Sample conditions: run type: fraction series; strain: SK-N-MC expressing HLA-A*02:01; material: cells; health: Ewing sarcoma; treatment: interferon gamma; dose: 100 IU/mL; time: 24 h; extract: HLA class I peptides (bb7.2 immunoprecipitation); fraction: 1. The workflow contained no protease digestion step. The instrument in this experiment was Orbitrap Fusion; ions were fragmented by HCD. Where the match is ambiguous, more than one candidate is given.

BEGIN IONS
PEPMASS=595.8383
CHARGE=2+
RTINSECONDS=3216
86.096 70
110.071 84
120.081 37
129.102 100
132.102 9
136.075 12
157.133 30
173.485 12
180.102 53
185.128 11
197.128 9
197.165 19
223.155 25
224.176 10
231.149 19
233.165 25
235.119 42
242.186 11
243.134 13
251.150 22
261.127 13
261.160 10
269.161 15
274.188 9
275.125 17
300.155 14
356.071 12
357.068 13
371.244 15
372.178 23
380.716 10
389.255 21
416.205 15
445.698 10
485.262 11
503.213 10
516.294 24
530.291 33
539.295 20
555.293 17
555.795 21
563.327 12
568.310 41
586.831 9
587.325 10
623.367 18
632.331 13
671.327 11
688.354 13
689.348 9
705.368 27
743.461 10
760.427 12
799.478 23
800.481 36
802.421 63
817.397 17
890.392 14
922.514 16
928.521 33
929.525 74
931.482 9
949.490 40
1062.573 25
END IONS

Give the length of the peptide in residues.
10 residues in total.

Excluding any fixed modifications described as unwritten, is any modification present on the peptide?
Negative.

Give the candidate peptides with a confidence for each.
{"KLFPHHIGEL": 0.99}

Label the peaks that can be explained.
L/I immonium	86.096
H immonium	110.071
F immonium	120.081
y1	132.102
b2-H2O	224.176
b2	242.186
y2-H2O	243.134
y3-H2O	300.155
b3-H2O	371.244
int PHH	372.178
b6^2	380.716
b3	389.255
int PHHI	485.262
b9^2	530.291
y5	568.310
precursor-H2O^2	586.831
precursor-NH3^2	587.325
b5	623.367
int PHHIGE	671.327
y6	705.368
b6	760.427
y7	802.421
y8-H2O	931.482
y8	949.490
y9	1062.573

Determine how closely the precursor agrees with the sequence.
The mass error is +1.1 ppm, as the calculated m/z is 595.8377.

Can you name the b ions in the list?
b2, b3, b5, b6 and b9.

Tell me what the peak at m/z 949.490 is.
At m/z 949.490: y8, corresponding to the last 8 residues (FPHHIGEL), charge 1+.

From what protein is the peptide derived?
Trafficking protein particle complex subunit 8 (TRAPPC8, Q9Y2L5), residues 825 to 834.